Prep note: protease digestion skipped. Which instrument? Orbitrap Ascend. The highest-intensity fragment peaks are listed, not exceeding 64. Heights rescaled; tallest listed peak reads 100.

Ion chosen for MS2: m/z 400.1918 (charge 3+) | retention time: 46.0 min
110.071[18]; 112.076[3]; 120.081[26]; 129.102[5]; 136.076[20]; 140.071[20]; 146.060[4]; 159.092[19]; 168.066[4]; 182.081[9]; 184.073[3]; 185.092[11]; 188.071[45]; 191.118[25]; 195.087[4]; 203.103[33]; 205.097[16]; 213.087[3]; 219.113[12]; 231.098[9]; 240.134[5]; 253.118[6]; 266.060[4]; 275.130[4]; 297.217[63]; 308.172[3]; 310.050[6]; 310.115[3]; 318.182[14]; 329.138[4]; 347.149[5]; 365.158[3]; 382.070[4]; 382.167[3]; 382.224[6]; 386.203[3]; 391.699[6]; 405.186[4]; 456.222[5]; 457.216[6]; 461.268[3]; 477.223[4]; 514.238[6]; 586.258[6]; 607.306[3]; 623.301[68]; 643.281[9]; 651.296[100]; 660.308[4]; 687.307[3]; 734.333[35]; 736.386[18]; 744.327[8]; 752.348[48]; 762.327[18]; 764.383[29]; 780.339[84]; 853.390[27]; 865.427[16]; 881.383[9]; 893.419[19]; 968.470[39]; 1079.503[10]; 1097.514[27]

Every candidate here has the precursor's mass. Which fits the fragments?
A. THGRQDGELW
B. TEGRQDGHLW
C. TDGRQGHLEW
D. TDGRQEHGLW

B - TEGRQDGHLW.

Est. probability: 0.99
Labelled peaks: 110.07 = imm(H); 159.09 = imm(W); 203.10 = a2; 205.10 = y1; 213.09 = b2-H2O; 231.10 = b2; 308.17 = int GHL; 310.12 = int DGH; 318.18 = y2; 457.22 = int GRQD; 687.31 = b6; 744.33 = b7; 853.39 = a8; 881.38 = b8; 968.47 = y8; 1079.50 = y9-H2O; 1097.51 = y9